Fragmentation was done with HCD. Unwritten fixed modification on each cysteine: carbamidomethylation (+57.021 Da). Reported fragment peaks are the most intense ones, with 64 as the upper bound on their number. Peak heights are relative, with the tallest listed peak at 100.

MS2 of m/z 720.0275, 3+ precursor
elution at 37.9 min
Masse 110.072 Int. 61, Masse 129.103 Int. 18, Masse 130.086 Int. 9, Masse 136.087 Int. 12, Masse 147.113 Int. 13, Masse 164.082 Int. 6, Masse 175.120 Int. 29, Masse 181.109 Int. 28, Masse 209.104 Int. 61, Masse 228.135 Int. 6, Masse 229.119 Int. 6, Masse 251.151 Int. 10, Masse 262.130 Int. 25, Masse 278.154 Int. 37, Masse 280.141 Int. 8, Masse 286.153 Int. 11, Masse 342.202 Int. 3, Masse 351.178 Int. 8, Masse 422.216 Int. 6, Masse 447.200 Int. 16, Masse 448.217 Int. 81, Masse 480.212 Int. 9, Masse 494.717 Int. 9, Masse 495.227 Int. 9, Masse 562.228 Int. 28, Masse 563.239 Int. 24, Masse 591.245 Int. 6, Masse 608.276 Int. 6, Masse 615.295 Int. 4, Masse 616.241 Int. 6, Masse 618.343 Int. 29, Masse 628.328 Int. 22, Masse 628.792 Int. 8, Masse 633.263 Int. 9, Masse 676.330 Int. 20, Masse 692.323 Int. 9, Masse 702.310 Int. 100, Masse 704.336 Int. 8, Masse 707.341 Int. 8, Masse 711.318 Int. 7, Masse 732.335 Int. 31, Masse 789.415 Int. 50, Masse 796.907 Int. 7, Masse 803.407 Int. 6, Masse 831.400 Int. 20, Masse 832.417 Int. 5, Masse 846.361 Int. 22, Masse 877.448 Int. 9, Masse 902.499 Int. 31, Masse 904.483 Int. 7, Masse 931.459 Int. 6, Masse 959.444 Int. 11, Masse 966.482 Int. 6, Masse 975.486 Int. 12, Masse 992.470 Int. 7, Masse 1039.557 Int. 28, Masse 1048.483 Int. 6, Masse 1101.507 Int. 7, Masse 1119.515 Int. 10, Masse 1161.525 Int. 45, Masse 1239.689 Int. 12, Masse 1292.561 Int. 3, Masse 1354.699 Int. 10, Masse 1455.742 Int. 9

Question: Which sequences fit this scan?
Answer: HAAAASGHTDSLHLLIDSGER
Reliability: 99%

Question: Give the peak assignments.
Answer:
* 175.120 = y1 +R
* 448.217 = y4 +SGE
* 563.239 = y5 +D
* 676.330 = y6 +I
* 789.415 = y7 +L
* 902.499 = y8 +L
* 1039.557 = y9 +H
* 1239.689 = y11 +SL
* 1354.699 = y12 +D
* 1455.742 = y13 +T
* 796.907 = y14++ +H
* 975.486 = y19++
* 209.104 = b2 +HA
* 280.141 = b3 +A
* 351.178 = b4 +A
* 422.216 = b5 +A
* 1119.515 = b12
* 628.792 = b13++ +H
* 992.470 = b20++
* 286.153 = y2-H2O
* 931.459 = y18-NH3++
* 966.482 = y19-H2O++
* 262.130 = b3-H2O
* 494.717 = b11-H2O++
* 1101.507 = b12-H2O
* 181.109 = a2
* 229.119 = int. ID
* 251.151 = int. LH
* 342.202 = int. LID
* 110.072 = H immonium

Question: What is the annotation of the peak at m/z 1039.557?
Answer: You are looking at y9 at m/z 1039.557, which corresponds to the last 9 residues (HLLIDSGER), charge 1+.

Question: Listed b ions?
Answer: b2, b3, b4, b5, b12, b13 and b20.

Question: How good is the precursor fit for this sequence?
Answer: Against the calculated m/z of 720.0260, the error is +2.0 ppm.